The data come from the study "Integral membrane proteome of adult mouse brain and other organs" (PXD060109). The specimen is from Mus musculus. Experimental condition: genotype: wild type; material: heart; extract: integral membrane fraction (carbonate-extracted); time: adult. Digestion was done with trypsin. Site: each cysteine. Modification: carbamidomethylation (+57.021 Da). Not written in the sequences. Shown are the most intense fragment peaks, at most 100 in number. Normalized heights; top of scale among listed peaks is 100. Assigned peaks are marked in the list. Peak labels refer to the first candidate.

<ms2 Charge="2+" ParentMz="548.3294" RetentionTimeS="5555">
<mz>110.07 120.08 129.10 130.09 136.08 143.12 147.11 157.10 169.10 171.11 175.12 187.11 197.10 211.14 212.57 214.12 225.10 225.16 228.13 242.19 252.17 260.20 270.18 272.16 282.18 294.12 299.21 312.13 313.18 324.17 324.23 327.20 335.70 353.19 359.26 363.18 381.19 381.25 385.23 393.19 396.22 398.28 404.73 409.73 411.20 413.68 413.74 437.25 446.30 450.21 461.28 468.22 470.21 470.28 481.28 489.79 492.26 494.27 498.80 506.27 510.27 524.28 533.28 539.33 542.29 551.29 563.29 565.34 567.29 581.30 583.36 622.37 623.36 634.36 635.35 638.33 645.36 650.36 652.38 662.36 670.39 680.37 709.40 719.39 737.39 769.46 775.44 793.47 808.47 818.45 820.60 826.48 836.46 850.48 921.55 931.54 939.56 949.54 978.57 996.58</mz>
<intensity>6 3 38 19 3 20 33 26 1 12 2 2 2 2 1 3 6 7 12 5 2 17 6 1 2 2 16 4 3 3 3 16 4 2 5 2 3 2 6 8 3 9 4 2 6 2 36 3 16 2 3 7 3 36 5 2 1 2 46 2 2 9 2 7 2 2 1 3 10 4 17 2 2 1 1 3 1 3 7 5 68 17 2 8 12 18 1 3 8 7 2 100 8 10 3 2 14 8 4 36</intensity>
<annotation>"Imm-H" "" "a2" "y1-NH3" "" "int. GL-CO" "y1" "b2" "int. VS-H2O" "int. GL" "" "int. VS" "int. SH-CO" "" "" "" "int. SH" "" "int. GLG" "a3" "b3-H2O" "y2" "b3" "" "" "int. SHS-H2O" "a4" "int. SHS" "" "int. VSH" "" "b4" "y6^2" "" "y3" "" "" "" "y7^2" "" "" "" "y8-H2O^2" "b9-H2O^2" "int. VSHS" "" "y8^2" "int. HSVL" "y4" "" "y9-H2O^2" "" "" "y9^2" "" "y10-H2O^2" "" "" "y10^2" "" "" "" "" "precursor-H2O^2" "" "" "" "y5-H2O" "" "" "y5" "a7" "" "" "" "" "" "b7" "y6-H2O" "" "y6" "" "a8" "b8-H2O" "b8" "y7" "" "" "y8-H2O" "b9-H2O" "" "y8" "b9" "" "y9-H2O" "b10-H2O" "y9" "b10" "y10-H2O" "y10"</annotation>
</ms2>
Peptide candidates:
  VGLGVSHSVLK [secure, 99%]
Calculated mass: 1094.6448 Da
Mass error: -0.5 ppm
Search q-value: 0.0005
From protein: Cytochrome b-c1 complex subunit 2, mitochondrial (Uqcrc2, Q9DB77)
Location: 221-231
Measured neutral mass: 1094.644 Da
Order not shown by the fragments: none